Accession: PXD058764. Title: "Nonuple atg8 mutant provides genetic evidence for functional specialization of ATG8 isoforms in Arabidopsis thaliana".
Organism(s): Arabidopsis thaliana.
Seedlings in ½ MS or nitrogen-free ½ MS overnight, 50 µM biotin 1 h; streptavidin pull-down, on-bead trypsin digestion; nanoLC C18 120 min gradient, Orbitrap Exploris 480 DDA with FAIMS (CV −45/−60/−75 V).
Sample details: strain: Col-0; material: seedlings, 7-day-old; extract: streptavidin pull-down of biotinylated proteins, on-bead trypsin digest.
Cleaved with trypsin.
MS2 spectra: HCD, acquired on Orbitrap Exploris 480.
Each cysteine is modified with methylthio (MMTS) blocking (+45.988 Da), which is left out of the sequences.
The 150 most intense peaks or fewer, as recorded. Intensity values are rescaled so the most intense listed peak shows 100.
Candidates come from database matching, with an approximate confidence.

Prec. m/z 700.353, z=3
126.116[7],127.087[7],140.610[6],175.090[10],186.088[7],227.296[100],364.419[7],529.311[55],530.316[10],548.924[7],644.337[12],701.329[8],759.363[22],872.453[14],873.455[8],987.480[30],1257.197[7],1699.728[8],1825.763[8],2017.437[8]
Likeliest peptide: AMQAGELIANLDLDDPSAVR (high)
Modifications: none
Cleavages seen: 5 of 19
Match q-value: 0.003
Stretches of unproven order: A1-L11, P16-R20
Peak labels: y5 (529.311); y6 (644.337); y7 (759.363); y8 (872.453); y9 (987.480); a2 (175.090); int(AN) (186.088); y5+i (530.316); y8+i (873.455)